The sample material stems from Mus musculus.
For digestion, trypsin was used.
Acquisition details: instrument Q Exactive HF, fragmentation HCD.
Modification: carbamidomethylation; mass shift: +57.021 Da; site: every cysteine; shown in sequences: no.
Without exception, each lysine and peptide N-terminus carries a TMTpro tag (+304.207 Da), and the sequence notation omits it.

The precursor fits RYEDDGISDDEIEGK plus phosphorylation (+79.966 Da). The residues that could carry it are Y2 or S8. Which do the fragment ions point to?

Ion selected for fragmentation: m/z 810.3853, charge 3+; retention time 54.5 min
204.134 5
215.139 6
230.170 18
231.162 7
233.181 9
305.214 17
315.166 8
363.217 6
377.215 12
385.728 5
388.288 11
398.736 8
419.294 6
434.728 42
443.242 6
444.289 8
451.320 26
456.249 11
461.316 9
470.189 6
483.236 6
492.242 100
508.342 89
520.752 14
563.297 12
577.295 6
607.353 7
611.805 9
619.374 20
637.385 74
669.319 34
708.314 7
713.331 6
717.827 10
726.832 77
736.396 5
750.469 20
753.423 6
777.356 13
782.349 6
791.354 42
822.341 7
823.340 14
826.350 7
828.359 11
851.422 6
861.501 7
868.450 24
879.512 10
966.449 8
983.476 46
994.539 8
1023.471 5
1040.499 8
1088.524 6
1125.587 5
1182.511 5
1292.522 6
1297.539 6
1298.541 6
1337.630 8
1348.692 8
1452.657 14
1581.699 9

The ion evidence from b4²⁺ at 434.728, b5²⁺ at 492.242 and b5 at 983.476 matches a modified S8 and not a modification on Y2. Localized to S8: RYEDDGIS(+79.97)DDEIEGK.

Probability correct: 0.99
Ion assignments: b1²⁺ = 231.162 | tag ion = 305.214 | b3²⁺ = 377.215 | b4²⁺ = 434.728 | y1 = 451.320 | b1 = 461.316 | b5-H2O²⁺ = 483.236 | b5²⁺ = 492.242 | y2 = 508.342 | b6²⁺ = 520.752 | b7²⁺ = 577.295 | b2-NH3 = 607.353 | b8-H3PO4²⁺ = 611.805 | y3-H2O = 619.374 | y3 = 637.385 | b9-H3PO4²⁺ = 669.319 | b10-H3PO4²⁺ = 726.832 | b3-NH3 = 736.396 | y4 = 750.469 | b3 = 753.423 | b11-H3PO4²⁺ = 791.354 | b4-NH3 = 851.422 | y5-H2O = 861.501 | b4 = 868.450 | y5 = 879.512 | b5-NH3 = 966.449 | b5 = 983.476 | y6 = 994.539 | b6-NH3 = 1023.471 | b6 = 1040.499 | b9-H3PO4 = 1337.630 | y10-H3PO4 = 1348.692 | b10-H3PO4 = 1452.657 | b11-H3PO4 = 1581.699